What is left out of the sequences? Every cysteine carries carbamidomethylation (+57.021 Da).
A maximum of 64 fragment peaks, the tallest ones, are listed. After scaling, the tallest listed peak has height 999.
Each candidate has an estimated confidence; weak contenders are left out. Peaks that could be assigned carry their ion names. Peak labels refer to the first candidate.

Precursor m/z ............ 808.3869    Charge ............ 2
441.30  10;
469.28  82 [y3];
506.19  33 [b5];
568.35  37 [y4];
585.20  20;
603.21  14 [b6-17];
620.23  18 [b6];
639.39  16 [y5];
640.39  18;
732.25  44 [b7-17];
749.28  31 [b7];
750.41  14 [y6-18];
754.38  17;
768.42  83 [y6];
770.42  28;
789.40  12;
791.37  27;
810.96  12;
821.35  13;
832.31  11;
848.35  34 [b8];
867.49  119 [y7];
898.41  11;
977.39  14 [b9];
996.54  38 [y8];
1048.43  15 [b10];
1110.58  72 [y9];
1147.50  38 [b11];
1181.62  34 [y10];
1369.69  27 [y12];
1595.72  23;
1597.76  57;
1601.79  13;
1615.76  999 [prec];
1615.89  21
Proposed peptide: MDSTANEVEAVK[hydroxyisobutyryl]VH
Est. probability: 90%
Chemical formula: C67H110N18O26S
Calculated mass: 1614.7559 Da
Error: +2.0 ppm
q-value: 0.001
Protein's organism: Mus musculus
Measured neutral mass: 1614.759 Da
Cleavage: one end was not made by the enzyme
Residues whose order the peaks leave open: M1-D2, S3-T4, K12-H14

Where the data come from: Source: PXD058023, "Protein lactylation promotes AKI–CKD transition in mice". In terms of species, the sample is from Mus musculus. Experimental condition: material: kidney. The digesting enzyme was trypsin. Which instrument? timsTOF Pro. These are deconvoluted peaks, so an ion of higher charge, the precursor included, can appear at its 1+ m/z.